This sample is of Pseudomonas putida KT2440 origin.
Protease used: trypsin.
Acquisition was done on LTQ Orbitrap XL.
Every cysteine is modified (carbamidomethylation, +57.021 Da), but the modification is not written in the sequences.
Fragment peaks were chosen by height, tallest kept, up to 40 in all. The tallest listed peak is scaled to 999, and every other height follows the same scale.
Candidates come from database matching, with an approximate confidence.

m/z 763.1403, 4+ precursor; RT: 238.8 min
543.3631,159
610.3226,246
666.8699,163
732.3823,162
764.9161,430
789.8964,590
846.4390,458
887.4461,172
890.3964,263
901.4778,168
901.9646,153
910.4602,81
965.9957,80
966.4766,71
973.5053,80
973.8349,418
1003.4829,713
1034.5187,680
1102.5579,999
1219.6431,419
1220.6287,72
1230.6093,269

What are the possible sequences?
MSESIRADLVQQLDMLGKFDNDALLAR
Estimated confidence: firm

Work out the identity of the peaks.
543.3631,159 [y5]
610.3226,246 [y11^2+]
666.8699,163 [y12^2+]
732.3823,162 [y13^2+]
764.9161,430 [?]
789.8964,590 [y14^2+]
846.4390,458 [y15^2+]
887.4461,172 [y8]
890.3964,263 [b8]
901.4778,168 [y24^3+]
901.9646,153 [y16-NH3^2+]
910.4602,81 [y16^2+]
965.9957,80 [y17-NH3^2+]
966.4766,71 [?]
973.5053,80 [y26^3+]
973.8349,418 [?]
1003.4829,713 [b9]
1034.5187,680 [y9]
1102.5579,999 [b10]
1219.6431,419 [y11]
1220.6287,72 [?]
1230.6093,269 [b11]

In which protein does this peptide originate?
Acetyl-coenzyme A carboxylase carboxyl transferase subunit alpha (accA, Q88MG4), residues 279 to 305.